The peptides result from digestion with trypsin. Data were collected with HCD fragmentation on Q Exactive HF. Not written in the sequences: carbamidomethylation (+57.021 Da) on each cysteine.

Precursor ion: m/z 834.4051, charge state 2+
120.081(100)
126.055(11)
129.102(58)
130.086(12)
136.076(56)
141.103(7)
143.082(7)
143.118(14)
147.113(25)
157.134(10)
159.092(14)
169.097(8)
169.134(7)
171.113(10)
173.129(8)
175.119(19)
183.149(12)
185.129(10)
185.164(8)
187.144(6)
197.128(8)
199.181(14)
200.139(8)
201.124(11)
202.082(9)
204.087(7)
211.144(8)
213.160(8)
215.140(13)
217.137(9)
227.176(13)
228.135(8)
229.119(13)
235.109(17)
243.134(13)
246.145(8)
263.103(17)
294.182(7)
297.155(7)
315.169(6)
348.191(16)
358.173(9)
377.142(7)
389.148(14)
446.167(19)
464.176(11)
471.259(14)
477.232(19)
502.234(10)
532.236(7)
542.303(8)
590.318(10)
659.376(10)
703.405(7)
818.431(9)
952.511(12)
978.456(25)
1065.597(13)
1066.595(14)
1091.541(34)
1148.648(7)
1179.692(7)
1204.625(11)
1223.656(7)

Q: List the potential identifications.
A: FDNSIICDLIENSK
Est. probability: 90%

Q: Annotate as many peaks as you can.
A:
ion	m/z
imm. F	120.081
y1-H2O	129.102
y9	1091.541
y8	978.456
y1	147.113
y4	477.232
b4-H2O	446.167
b2	263.103
a2	235.109
y3	348.191
int ICD	389.148
y1-NH3	130.086
b4	464.176
y10	1204.625
int IICD	502.234
y5	590.318
y7	818.431
y6	703.405
b3	377.142
int NSI-H2O	297.155
int NSI	315.169